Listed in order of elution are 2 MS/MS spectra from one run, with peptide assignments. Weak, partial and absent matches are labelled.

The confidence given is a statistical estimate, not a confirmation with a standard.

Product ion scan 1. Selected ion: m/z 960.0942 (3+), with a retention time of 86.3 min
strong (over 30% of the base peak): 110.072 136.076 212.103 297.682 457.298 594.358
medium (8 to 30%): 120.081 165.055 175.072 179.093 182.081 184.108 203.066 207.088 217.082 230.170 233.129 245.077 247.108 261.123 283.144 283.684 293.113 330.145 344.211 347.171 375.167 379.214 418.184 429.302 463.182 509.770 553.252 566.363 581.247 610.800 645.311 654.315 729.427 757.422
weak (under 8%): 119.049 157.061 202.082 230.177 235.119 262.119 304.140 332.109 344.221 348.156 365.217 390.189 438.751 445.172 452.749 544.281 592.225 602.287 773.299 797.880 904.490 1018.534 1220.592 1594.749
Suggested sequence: [TMT6plex]-NLHYFNSDS[Dehydrated]FASHPNYPYSDEY 45%; or [TMT6plex]-NLHYFNSDSFAS[Dehydrated]HPNYPYSDEY 40%; or anything else 15%
Neutral mass: 2877.261 Da
Matched peaks under the best match:
182.081: y1+
773.299: y6+
344.211: b1+
457.298: b2+
594.358: b3+
297.682: b3++
757.422: b4+
379.214: b4++
904.490: b5+
452.749: b5++
1018.534: b6+
509.770: b6++
1220.592: b8+
610.800: b8++
645.311: b9++
1594.749: b12+
797.880: b12++
293.113: y2-H2O+
544.281: b7-H2O++
602.287: b8-NH3++
429.302: a2+
566.363: a3+
729.427: a4+
175.072: int(SD-CO)
184.108: int(PN-CO)
202.082: int(NS)
203.066: int(SD)
212.103: int(PN)
217.082: int(DE-CO)
233.129: int(YP-CO)
235.119: int(HP)
245.077: int(DE)
261.123: int(YP)
262.119: int(FN)
330.145: int(PYS-H2O)
332.109: int(SDE)
348.156: int(PYS)
375.167: int(PNY)
463.182: int(PYSD)
592.225: int(PYSDE)
110.072: Imm-H
120.081: Imm-F
136.076: Imm-Y
230.170: tag ion

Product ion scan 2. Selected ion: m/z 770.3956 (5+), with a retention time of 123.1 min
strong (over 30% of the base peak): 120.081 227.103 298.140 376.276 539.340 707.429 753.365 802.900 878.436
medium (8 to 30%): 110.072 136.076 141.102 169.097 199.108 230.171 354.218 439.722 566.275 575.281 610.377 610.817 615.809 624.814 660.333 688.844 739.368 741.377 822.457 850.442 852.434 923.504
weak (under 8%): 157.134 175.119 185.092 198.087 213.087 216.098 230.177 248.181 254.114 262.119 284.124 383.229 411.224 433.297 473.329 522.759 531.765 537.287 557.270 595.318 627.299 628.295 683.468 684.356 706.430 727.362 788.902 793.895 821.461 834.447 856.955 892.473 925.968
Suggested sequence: [TMT6plex]-GYSFGHPSSVAGEVVFNTGLGGYPEAITDPAYK[TMT6plex] isolated at M+2 95%
Chemical formula: C171[13C]8H263N39[15N]2O53; Monoisotopic mass: 3844.9354 Da; Neutral mass: 3846.942 Da (M+2 peak); Residues whose order the peaks leave open: G1-S3, P7-S8, N17-I27
Matched peaks:
376.276: y1+
539.340: y2+
610.377: y3+
707.429: y4+
354.218: y4++
822.457: y5+
923.504: y6+
537.287: b3+
684.356: b4+
741.377: b5+
878.436: b6+
439.722: b6++
531.765: b8++
575.281: b9++
624.814: b10++
660.333: b11++
688.844: b12++
753.365: b13++
802.900: b14++
852.434: b15++
925.968: b16++
522.759: b8-H2O++
566.275: b9-H2O++
615.809: b10-H2O++
793.895: b14-H2O++
850.442: a6+
141.102: int(PA-CO)
169.097: int(PA)
185.092: int(PS)
198.087: int(NT-H2O)
199.108: int(PE-CO)
213.087: int(DP)
216.098: int(NT)
227.103: int(PE)
262.119: int(FN)
284.124: int(DPA)
298.140: int(PEA)
411.224: int(PEAI)
627.299: int(PEAITD)
110.072: Imm-H
120.081: Imm-F
136.076: Imm-Y
230.171: tag ion

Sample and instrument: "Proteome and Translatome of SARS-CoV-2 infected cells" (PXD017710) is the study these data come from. Organism of origin: Homo sapiens. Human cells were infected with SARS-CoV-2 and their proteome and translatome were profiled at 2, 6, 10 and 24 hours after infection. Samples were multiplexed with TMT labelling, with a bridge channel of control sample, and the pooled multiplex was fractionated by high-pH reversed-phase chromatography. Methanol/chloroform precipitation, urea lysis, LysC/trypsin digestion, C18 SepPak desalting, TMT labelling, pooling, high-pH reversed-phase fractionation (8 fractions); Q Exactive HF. Sample details: run type: fraction series; material: cells; fraction: 7. Enzyme used for proteolysis: trypsin. Acquisition details: instrument Q Exactive HF, fragmentation HCD.